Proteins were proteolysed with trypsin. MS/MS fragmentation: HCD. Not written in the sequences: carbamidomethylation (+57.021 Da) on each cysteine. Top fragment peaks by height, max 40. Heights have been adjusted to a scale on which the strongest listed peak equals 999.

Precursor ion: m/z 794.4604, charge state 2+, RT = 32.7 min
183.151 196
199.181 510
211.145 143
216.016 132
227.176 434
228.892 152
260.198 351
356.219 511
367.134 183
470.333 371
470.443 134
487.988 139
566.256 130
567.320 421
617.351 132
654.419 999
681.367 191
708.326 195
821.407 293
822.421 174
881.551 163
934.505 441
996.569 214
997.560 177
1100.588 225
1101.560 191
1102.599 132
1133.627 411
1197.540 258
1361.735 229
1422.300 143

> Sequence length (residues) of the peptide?
The peptide has 14 residues.

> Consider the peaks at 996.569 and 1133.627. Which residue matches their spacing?
Between the peaks lies a gap of 137.058, matching histidine (H), for which the residue mass is 137.059.

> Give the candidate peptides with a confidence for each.
IIEVHDNIPSPIIK - 99%

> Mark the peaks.
654.419 = y6; 356.219 = b3; 199.181 = a2; 934.505 = b8; 227.176 = b2; 567.320 = y10^2; 1133.627 = y10; 470.333 = y4; 260.198 = y2; 821.407 = b7; 1361.735 = y12; 1100.588 = b10-H2O; 996.569 = y9; 183.151 = int IP-CO; 1101.560 = b10-NH3; 681.367 = y12^2; 367.134 = int HDN; 881.551 = y8; 211.145 = int IP

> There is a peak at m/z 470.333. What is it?
The ion observed at m/z 470.333 is y4. It represents the last 4 residues (PIIK), charge 1+.

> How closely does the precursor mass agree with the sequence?
The error is +1.9 ppm, given a calculated m/z of 794.4589.